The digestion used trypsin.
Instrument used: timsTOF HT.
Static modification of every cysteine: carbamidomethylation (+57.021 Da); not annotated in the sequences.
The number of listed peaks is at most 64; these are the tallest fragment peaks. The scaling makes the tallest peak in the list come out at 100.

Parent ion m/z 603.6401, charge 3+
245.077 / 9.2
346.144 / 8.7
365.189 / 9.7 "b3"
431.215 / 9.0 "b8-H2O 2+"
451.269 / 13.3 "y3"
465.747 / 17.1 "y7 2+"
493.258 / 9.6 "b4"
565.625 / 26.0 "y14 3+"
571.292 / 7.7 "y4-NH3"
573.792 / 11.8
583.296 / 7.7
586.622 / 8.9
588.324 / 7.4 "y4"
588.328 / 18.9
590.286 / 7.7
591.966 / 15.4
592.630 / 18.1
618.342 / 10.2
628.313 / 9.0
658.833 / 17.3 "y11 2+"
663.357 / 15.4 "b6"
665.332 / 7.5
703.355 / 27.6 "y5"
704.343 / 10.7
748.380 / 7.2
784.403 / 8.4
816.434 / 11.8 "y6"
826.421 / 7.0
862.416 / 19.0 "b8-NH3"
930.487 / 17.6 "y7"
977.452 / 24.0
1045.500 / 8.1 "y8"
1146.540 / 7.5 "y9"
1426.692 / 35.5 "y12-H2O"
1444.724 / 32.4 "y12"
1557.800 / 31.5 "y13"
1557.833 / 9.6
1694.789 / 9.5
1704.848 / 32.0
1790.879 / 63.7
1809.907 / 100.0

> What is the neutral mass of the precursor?
In daltons, 1807.898, from (m/z − 1.00728) × 3.

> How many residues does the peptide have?
The peptide has 15 residues.

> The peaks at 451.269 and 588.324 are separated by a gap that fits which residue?
The spacing comes out at 137.055. That corresponds to histidine (H), residue mass 137.059.

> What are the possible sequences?
NHLQGLTDNLDHIYR
ID confidence: almost certain